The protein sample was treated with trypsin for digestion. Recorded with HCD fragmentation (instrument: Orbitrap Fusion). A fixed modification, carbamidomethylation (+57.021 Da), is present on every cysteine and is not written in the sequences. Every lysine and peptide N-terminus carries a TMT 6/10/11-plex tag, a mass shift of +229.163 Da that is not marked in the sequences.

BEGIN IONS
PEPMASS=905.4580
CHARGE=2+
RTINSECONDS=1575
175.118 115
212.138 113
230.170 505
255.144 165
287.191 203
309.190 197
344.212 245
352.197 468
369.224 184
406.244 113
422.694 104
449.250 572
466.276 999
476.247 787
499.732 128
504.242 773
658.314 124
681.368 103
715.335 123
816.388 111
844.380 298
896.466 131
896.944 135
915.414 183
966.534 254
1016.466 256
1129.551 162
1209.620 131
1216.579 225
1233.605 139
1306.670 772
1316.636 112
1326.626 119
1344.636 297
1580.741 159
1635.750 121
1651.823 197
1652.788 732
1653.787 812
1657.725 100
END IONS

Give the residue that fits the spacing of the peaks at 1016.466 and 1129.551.
The spacing comes out at 113.085. That corresponds to leucine or isoleucine (L/I), residue mass 113.084.

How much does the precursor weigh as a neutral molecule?
With 1.00728 as the proton mass, (m/z − 1.00728) × 2 = 1808.901 Da.

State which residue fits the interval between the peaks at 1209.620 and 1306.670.
Peak-to-peak difference 97.050; matches proline (P), residue mass 97.053.

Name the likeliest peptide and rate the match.
GGCPGGEATLSQPPPR - confident

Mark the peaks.
175.118: y1, 369.224: y3, 466.276: y4, 681.368: y6, 966.534: y9, 1209.620: y12, 1306.670: y13, 287.191: b1, 344.212: b2, 504.242: b3, 658.314: b5, 715.335: b6, 844.380: b7, 915.414: b8, 1016.466: b9, 1129.551: b10, 1216.579: b11, 1344.636: b12, 255.144: y2-NH3, 352.197: y3-NH3, 449.250: y4-NH3, 1326.626: b12-H2O, 476.247: a3, 816.388: a7, 1316.636: a12, 896.944: p-NH3++, 230.170: cleaved tag